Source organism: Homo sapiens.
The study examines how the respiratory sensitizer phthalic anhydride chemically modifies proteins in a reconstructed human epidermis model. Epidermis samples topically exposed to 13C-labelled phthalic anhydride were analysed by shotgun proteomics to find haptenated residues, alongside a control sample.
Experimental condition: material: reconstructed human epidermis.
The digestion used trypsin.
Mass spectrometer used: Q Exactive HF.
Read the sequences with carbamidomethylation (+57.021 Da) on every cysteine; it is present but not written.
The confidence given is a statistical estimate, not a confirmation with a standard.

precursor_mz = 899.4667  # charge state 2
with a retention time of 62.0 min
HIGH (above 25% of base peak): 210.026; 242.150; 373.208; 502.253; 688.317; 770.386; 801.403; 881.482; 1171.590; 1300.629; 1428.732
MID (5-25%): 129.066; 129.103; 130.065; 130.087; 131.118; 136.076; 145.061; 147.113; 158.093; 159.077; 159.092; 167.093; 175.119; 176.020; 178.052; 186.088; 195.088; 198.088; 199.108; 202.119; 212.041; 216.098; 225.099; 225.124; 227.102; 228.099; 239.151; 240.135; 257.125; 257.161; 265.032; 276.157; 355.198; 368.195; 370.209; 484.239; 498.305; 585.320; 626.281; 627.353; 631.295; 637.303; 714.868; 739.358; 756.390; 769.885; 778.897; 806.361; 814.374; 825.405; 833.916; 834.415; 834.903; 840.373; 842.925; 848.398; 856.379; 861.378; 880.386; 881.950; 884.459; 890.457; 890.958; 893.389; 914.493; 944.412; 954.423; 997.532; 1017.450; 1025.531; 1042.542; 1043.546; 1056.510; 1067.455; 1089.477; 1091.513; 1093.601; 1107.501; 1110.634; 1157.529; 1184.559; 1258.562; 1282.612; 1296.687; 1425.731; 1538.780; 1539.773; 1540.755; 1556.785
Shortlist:
1) LQQKEEQLLGEEPEK	almost certain, 99%
Chemical formula: C77H128N20O29
Calculated monoisotopic mass: 1796.9156 Da
Intensity explained: 64%
Backbone bonds with an ion: 14 of 14
Protein match: Trichohyalin (TCHH, Q07283)
Residues whose order the peaks leave open: none
Assignments:
129.103,y1-H2O
130.087,y1-NH3
147.113,y1
199.108,internal-EP-CO
225.124,b2-NH3
227.102,internal-EP
242.150,b2
257.125,internal-QQ
257.161,internal-QK
276.157,y2
355.198,y3-H2O
370.209,b3
373.208,y3
484.239,y4-H2O
498.305,b4
502.253,y4
627.353,b5
631.295,y5
688.317,y6
714.868,y12^2
739.358,b6-NH3
756.390,b6
769.885,y13-H2O^2
770.386,y13-NH3^2
778.897,y13^2
801.403,y7
833.916,y14-H2O^2
834.415,y14-NH3^2
842.925,y14^2
884.459,b7
890.457,p-H2O^2
890.958,p-NH3^2
914.493,y8
997.532,b8
1025.531,y9-NH3
1042.542,y9
1043.546,y9+i
1093.601,b9-NH3
1110.634,b9
1171.590,y10
1282.612,y11-H2O
1296.687,b11
1300.629,y11
1425.731,b12
1428.732,y12
1538.780,y13-H2O
1539.773,y13-NH3
1556.785,y13